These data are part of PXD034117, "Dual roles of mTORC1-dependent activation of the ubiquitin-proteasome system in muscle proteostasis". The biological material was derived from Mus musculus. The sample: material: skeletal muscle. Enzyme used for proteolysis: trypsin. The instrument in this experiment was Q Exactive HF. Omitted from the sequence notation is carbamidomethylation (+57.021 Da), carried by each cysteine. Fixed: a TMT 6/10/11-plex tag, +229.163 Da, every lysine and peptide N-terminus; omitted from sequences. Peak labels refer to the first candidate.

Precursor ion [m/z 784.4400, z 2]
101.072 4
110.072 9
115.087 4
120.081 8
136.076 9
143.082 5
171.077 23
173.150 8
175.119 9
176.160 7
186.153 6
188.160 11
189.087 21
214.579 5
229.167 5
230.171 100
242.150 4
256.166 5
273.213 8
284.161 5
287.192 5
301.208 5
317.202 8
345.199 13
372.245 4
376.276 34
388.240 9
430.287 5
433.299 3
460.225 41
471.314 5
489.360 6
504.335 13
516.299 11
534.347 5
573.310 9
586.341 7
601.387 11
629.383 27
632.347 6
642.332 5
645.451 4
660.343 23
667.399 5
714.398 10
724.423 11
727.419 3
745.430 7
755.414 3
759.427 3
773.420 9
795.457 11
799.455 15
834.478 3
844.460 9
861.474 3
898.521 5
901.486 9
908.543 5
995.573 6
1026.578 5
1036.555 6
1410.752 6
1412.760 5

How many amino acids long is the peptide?
The peptide is 10 residues long.

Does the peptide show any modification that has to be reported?
No reportable modification.

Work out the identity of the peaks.
230.171 → intact tag
460.225 → b2
376.276 → y1
660.343 → b4
504.335 → y2
345.199 → b1
795.457 → y5
724.423 → y4
901.486 → b7
773.420 → b5
573.310 → b3
844.460 → b6
136.076 → Y immonium
317.202 → a1
745.430 → a5
632.347 → a4
995.573 → y7
642.332 → b4-H2O
908.543 → y6
667.399 → y3
242.150 → int LAG
101.072 → Q immonium
755.414 → b5-H2O

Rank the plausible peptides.
* DDLSLAGYQK: 99%

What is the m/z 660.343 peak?
The peak at m/z 660.343 is b4: the first 4 residues (DDLS), charge 1+.